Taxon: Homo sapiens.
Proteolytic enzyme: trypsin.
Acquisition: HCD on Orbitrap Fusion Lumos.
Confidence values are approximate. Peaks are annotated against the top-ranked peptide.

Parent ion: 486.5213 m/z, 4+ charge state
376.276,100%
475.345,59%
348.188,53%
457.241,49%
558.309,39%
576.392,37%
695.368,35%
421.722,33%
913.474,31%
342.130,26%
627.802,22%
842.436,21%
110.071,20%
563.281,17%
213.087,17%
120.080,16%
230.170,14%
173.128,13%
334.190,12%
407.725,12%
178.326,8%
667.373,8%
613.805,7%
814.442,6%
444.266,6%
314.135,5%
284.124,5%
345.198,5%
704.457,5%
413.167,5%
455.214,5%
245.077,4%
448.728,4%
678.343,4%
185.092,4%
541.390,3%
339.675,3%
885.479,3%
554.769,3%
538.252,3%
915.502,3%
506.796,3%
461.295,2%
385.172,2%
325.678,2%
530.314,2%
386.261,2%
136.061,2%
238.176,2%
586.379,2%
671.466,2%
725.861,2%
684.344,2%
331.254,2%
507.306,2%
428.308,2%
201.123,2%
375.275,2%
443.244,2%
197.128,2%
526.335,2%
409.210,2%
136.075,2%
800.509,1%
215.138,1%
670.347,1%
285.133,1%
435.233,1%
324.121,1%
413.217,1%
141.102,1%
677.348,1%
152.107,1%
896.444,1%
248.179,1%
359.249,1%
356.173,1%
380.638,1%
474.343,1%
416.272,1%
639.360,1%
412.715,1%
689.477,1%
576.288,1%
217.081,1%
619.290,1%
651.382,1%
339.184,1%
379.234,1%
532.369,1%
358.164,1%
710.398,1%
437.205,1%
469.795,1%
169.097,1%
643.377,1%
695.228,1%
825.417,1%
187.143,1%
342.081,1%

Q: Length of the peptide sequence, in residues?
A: Number of residues: 13.

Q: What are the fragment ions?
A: 376.28: y1, 475.35: y2, 238.18: y2²⁺, 576.39: y3, 689.48: y4, 345.20: b1, 444.27: b2, 558.31: b3, 695.37: b4, 348.19: b4²⁺, 842.44: b5, 421.72: b5²⁺, 913.47: b6, 457.24: b6²⁺, 563.28: b8²⁺, 627.80: b9²⁺, 684.34: b10²⁺, 359.25: y1-NH3, 671.47: y4-H2O, 800.51: y5-H2O, 506.80: y7-H2O²⁺, 678.34: b4-NH3, 339.18: b4-H2O²⁺, 339.68: b4-NH3²⁺, 825.42: b5-NH3, 412.72: b5-H2O²⁺, 896.44: b6-NH3, 448.73: b6-NH3²⁺, 554.77: b8-NH3²⁺, 619.29: b9-NH3²⁺, 725.86: b11-H2O²⁺, 416.27: a2, 530.31: a3, 667.37: a4, 814.44: a5, 885.48: a6, 141.10: internal AP-CO, 169.10: internal AP, 173.13: internal TV-CO, 185.09: internal PD-CO, 187.14: internal LT-CO, 197.13: internal LT-H2O, 201.12: internal TV, 213.09: internal PD, 215.14: internal LT, 217.08: internal DE-CO, 245.08: internal DE, 284.12: internal APD, 285.13: internal HF, 324.12: internal PDE-H2O, 342.13: internal PDE, 356.17: internal HFA, 358.16: internal DEL, 413.17: internal APDE, 455.21: internal PDEL, 110.07: H immonium, 120.08: F immonium, 230.17: tag ion

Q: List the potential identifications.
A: (+229.16)-DVNHFAPDELTVK(+229.16)
Confidence in the match: high
Also possible: n/a

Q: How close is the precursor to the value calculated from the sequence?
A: Against the calculated m/z of 486.5214, the error is -0.2 ppm.